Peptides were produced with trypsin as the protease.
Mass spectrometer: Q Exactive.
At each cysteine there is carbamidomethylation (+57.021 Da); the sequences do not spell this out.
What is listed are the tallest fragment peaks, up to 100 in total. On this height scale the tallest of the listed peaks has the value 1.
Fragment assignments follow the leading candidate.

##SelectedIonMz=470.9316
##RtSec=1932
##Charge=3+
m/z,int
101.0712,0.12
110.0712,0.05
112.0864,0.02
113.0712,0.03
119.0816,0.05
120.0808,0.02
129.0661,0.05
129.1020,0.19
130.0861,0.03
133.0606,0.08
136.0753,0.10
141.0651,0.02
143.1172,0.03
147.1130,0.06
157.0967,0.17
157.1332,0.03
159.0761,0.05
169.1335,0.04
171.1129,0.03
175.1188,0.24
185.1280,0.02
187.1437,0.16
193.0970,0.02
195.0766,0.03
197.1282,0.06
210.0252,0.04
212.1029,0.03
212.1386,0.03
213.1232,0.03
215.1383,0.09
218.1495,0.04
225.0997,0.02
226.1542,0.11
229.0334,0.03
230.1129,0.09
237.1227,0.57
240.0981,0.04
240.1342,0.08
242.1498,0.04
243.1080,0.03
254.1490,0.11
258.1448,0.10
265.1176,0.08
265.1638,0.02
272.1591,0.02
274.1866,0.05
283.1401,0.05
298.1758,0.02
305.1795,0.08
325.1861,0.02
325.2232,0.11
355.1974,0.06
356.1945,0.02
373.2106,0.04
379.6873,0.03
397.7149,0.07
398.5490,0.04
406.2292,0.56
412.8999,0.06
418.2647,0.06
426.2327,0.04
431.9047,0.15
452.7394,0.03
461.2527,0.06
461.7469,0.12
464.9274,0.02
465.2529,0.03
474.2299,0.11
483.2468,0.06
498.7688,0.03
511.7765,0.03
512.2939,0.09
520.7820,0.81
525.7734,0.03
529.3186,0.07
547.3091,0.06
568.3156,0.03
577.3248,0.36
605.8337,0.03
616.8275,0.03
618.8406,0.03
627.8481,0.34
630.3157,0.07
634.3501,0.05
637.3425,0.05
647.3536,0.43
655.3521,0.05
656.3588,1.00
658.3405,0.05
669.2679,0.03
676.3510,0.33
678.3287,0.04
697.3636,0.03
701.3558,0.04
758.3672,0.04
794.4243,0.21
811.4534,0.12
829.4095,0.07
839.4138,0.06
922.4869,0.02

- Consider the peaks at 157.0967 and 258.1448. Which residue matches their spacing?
  A difference of 101.0481 is observed; it matches threonine (T), residue mass 101.0477.

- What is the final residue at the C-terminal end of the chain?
  Arginine, R.

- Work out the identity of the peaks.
  - 175.1188: y(1)
- 529.3186: y(4)
- 265.1638: y(4) 2+
- 811.4534: y(7)
- 406.2292: y(7) 2+
- 520.7820: y(9) 2+
- 577.3248: y(10) 2+
- 627.8481: y(11) 2+
- 656.3588: y(12) 2+
- 157.0967: b(2)
- 258.1448: b(3)
- 618.8406: b(12) 2+
- 512.2939: y(4)-NH3
- 794.4243: y(7)-NH3
- 397.7149: y(7)-NH3 2+
- 922.4869: y(8)-NH3
- 461.2527: y(8)-H2O 2+
- 461.7469: y(8)-NH3 2+
- 511.7765: y(9)-H2O 2+
- 568.3156: y(10)-H2O 2+
- 647.3536: y(12)-H2O 2+
- 240.1342: b(3)-H2O
- 129.1020: a(2)
- 464.9274: p-H2O 3+
- 465.2529: p-NH3 3+
- 141.0651: internal GT-H2O
- 159.0761: internal GT
- 187.1437: internal TL-CO
- 197.1282: internal TL-H2O
- 212.1029: internal TQ-H2O
- 215.1383: internal TL
- 230.1129: internal TQ
- 254.1490: internal GTL-H2O
- 272.1591: internal GTL
- 283.1401: internal QPG
- 373.2106: internal GTLT
- 637.3425: internal PGQPTR
- 101.0712: imm. Q
- 112.0864: imm. R-NH3

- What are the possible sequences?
  VGTLTQPGQPTRR
Estimated probability: 99%
Apparently also in the isolation window: TYEELSAK [z=2] - y(1) 147.1130, y(2) 218.1495, b(2) 265.1176, y(3) 305.1795, y(4) 418.2647, y(5) 547.3091, y(6) 676.3510, y(7) 839.4138